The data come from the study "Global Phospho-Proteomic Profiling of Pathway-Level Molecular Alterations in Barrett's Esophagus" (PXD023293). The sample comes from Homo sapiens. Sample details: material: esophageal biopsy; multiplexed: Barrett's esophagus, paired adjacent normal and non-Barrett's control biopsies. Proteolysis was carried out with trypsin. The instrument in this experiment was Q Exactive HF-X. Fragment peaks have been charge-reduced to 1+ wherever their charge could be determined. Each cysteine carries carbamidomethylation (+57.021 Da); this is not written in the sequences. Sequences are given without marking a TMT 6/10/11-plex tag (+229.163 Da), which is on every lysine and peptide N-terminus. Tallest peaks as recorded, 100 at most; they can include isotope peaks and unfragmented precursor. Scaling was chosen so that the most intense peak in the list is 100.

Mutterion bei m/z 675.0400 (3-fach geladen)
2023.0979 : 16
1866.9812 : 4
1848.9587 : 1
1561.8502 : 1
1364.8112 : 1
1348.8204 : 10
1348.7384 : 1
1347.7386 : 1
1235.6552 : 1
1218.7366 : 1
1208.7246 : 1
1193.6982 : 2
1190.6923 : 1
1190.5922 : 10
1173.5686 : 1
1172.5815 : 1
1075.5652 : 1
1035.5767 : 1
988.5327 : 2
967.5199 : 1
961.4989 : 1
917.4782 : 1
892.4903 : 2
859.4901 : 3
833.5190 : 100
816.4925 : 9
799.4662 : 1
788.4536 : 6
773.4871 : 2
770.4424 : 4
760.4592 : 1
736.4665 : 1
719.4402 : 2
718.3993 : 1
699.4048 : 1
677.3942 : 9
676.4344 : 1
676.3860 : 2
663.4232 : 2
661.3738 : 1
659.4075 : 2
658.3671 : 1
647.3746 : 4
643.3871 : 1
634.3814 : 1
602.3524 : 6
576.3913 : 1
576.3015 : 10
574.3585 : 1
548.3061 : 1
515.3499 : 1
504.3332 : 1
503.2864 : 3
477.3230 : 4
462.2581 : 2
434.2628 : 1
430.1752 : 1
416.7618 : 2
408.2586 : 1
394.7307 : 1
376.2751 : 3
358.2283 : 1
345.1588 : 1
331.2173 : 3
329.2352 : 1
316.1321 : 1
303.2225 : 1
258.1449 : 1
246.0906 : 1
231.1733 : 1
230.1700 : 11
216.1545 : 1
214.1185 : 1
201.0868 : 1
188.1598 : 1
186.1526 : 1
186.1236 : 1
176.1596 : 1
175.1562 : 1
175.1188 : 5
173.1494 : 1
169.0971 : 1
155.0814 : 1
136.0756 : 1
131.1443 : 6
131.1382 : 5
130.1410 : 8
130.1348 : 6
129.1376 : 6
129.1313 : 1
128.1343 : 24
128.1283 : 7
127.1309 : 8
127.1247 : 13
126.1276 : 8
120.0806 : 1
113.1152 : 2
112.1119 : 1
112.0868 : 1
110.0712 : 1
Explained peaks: Imm-R-NH3 at 112.0868, Imm-F at 120.0806, reporter ion at 126.1276, reporter ion at 127.1247, reporter ion at 127.1309, reporter ion at 128.1283, reporter ion at 128.1343, reporter ion at 129.1313, reporter ion at 129.1376, reporter ion at 130.1348, reporter ion at 130.1410, reporter ion at 131.1382, reporter ion at 131.1443, PG internal at 155.0814, y1 at 175.1188, NV-CO internal at 186.1236, AE internal at 201.0868, NV internal at 214.1185, intact tag at 230.1700, intact tag iso1 at 231.1733, MN internal at 246.0906, a1 at 303.2225, b1 at 331.2173, MNV internal at 345.1588, a2 at 434.2628, b2 at 462.2581, y2-NH3 at 515.3499, a3 at 548.3061, b3 at 576.3015, PGFK internal at 659.4075, y4-NH3 at 719.4402, y4 at 736.4665, a5 at 760.4592, b5-H2O at 770.4424, b5 at 788.4536, y5-NH3 at 816.4925, y5 at 833.5190, b6 at 859.4901, b7 at 988.5327, y7 at 1035.5767, b8 at 1075.5652, b9-H2O at 1172.5815, b9-NH3 at 1173.5686, b9 at 1190.5922, y9 at 1235.6552, y10 at 1348.7384, y12 at 1561.8502, prec at 2023.0979
Candidates:
1) TMNVLAESDPGFKR (prob. 99%)
PTMs: only the fixed ones; Calculated monoisotopic mass: 2022.0974 Da; Intensity explained: 77%; Bonds covered: 11 of 13; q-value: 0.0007; From protein: Protein NOXP20 (FAM114A1, Q8IWE2); Position in protein: 238-251; Order not fixed by the main ion series: G11-K13